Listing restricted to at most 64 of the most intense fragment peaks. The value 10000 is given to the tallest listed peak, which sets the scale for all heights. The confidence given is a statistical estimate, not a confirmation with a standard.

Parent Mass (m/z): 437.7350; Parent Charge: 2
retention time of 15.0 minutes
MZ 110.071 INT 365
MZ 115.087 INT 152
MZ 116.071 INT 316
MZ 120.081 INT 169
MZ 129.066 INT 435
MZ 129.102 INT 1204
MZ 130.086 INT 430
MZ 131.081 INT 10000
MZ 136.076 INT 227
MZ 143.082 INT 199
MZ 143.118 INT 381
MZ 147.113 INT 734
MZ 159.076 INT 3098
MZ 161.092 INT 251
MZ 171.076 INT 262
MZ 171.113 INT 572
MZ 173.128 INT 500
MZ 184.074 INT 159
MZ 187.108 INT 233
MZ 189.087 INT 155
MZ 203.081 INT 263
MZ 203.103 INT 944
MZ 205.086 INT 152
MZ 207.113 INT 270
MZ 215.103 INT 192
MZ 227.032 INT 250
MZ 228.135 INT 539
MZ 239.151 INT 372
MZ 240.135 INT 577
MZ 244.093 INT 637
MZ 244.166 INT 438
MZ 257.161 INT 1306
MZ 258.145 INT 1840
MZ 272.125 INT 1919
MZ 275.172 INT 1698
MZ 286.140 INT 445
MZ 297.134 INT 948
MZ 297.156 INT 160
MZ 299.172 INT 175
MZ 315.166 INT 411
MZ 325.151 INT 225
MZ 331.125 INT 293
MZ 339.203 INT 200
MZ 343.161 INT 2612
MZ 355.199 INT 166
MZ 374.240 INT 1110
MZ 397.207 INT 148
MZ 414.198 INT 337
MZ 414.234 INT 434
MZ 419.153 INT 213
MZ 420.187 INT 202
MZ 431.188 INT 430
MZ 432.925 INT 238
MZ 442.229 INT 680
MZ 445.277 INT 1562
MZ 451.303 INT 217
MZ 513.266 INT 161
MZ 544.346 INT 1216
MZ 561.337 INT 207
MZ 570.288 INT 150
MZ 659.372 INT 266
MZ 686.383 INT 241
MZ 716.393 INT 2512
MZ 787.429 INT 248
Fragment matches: 147.113 = y1+ +K; 275.172 = y2+ +Q; 374.240 = y3+ +V; 445.277 = y4+ +A; 544.346 = y5+ +V; 659.372 = y6+ +D; 716.393 = y7+ +G; 787.429 = y8+ +A; 159.076 = b2+ +SA; 331.125 = b4+ +GD; 129.102 = y1-H2O+; 130.086 = y1-NH3+; 257.161 = y2-H2O+; 258.145 = y2-NH3+; 131.081 = a2+; 129.066 = internal-AG; 143.118 = internal-VA-CO; 171.113 = internal-VA; 187.108 = internal-DV-CO; 215.103 = internal-DV; 228.135 = internal-VQ; 244.093 = internal-AGD; 272.125 = internal-GDV; 286.140 = internal-DVA; 299.172 = internal-AVQ; 343.161 = internal-AGDV
First choice: SAGDVAVQK (almost certain)
Mods: none
Formula: C36H63N11O14
Calculated mass: 873.4556 Da
Mass error: -0.2 ppm
Bond coverage: 8 of 8
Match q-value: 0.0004
Taxon: Homo sapiens

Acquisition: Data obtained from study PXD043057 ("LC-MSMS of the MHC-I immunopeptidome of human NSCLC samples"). The sample was taken from Homo sapiens. Sample details: material: lung tumor tissue; clinical group: non-small cell lung carcinoma; extract: MHC class I immunoprecipitation (W6/32), eluted peptides. Protease digestion: not performed. The instrument used was orbitrap.